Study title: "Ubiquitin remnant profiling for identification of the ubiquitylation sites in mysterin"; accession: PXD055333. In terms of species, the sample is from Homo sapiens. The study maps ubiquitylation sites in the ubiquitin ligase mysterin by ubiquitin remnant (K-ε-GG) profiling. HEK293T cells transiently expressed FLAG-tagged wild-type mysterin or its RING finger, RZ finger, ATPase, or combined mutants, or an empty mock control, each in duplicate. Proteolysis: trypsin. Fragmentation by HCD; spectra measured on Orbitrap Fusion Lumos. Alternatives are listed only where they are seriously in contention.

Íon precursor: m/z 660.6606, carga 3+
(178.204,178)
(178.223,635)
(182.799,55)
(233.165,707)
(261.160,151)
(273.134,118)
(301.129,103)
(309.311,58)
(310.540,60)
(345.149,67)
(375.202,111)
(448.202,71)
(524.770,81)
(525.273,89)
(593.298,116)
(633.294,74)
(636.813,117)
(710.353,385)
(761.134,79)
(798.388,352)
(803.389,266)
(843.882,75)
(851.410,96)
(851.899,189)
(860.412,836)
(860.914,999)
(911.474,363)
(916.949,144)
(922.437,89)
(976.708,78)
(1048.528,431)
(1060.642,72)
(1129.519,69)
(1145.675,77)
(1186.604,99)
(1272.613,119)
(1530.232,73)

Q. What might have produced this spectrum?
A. FINWFSHHLSNFQFR
Confidence: 0.99

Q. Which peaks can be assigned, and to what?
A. 233.165 = a2, 261.160 = b2, 273.134 = internal-NW-CO, 301.129 = internal-NW, 375.202 = b3, 524.770 = y8(2+), 525.273 = y8(2+) M+1, 593.298 = y9(2+), 636.813 = y10(2+), 710.353 = y11(2+), 798.388 = y6, 803.389 = y12(2+), 851.410 = y13-H2O(2+), 851.899 = y13-NH3(2+), 860.412 = y13(2+), 860.914 = y13(2+) M+1, 911.474 = y7, 916.949 = y14(2+), 1048.528 = y8, 1272.613 = y10

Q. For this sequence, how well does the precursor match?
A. The error is +0.4 ppm, given a calculated m/z of 660.6603.